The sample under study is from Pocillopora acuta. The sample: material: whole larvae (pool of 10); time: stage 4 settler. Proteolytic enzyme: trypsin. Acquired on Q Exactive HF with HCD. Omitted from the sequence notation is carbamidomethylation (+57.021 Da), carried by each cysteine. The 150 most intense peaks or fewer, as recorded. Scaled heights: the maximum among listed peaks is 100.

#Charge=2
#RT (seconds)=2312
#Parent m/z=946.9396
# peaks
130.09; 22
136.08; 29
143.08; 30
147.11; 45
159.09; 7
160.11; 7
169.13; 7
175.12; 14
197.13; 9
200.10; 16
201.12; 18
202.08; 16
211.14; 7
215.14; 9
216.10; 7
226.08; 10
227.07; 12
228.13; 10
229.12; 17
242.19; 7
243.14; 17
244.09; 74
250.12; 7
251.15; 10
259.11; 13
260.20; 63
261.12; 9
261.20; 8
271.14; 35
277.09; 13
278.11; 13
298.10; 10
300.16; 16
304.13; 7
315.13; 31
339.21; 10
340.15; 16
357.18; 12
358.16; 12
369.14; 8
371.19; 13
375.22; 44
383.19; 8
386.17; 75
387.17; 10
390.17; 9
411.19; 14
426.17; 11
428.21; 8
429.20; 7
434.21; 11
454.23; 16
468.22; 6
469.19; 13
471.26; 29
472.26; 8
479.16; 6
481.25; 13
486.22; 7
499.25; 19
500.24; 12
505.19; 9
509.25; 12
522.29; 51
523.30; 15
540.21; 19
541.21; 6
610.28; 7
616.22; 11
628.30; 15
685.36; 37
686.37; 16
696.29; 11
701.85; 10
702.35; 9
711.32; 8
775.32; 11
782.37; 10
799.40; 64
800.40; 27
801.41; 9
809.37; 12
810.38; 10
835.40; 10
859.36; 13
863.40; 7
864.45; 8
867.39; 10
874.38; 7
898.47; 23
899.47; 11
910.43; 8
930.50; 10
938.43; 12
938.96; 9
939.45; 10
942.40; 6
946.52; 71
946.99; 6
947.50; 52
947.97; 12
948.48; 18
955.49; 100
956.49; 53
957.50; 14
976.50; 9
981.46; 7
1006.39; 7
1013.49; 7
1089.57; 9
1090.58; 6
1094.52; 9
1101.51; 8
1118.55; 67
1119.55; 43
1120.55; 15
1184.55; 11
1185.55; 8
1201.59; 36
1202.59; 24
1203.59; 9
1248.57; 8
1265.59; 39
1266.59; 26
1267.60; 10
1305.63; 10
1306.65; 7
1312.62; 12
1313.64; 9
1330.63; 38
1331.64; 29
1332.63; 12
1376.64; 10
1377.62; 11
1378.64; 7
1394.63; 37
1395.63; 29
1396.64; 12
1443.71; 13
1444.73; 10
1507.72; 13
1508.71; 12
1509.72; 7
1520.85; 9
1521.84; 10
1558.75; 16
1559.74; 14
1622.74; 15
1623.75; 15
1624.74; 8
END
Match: AAQDLEM[Oxidation]YGVNYFDIK
Reliability: 99%
PTMs: oxidation on M7 | Formula: C85H125N19O28S | Backbone bonds with an ion: 14 of 15 | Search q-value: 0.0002 | Protein: FERM domain-containing protein (PMEA_00008696, A0AAU9WPV4) | Residues: 192-207 | Measured neutral mass: 1891.865 Da | Order not shown by the fragments: none
Fragment annotation:
* 955.49 = y8
* 386.17 = b4
* 244.09 = int. QD
* 1118.55 = y9
* 799.40 = y6
* 260.20 = y2
* 956.49 = y8 isotope
* 522.29 = y4
* 147.11 = y1
* 375.22 = y3
* 1119.55 = y9 isotope
* 1265.59 = y10
* 1330.63 = y11-CH4SO
* 1394.63 = y11
* 685.36 = y5
* 1201.59 = y10-CH4SO
* 271.14 = b3
* 315.13 = int. AQD
* 143.08 = b2
* 1395.63 = y11 isotope
* 471.26 = a5
* 136.08 = Y immonium
* 1331.64 = y11-CH4SO isotope
* 800.40 = y6 isotope
* 1266.59 = y10 isotope
* 1202.59 = y10-CH4SO isotope
* 898.47 = y7
* 130.09 = y1-NH3
* 540.21 = int. NYFD
* 499.25 = b5
* 201.12 = int. DL-CO
* 229.12 = int. DL
* 243.14 = int. LE
* 340.15 = int. DLE-H2O
* 200.10 = int. AQ
* 1558.75 = y13-CH4SO
* 1623.75 = y13 isotope
* 1622.74 = y13
* 523.30 = y4 isotope
* 628.30 = b6
* 1120.55 = y9 2nd isotope
* 957.50 = y8 2nd isotope
* 1559.74 = y13-CH4SO isotope
* 1443.71 = y12-CH4SO
* 277.09 = int. EM[Oxidation]
* 278.11 = int. NY
* 1507.72 = y12
* 1396.64 = y11 2nd isotope
* 358.16 = int. DLE
* 357.18 = int. QDL
* 938.43 = parent-NH3++
* 1332.63 = y11-CH4SO 2nd isotope
* 426.17 = int. YFD
* 899.47 = y7 isotope
* 434.21 = int. YGVN
* 1444.73 = y12-CH4SO isotope
* 782.37 = y6-NH3
* 867.39 = y14-NH3++
* 387.17 = b4 isotope
* 1267.60 = y10 2nd isotope
* 390.17 = int. LEM[Oxidation]
* 505.19 = int. DLEM[Oxidation]
* 215.14 = int. LE-CO
* 1203.59 = y10-CH4SO 2nd isotope
* 801.41 = y6 2nd isotope
* 472.26 = a5 isotope
* 428.21 = int. AQDL
* 1248.57 = y10-NH3
* 261.20 = y2 isotope
* 610.28 = b6-H2O
* 242.19 = y2-H2O
* 486.22 = int. QDLE
* 250.12 = int. NY-CO
* 216.10 = int. QD-CO
* 541.21 = int. NYFD isotope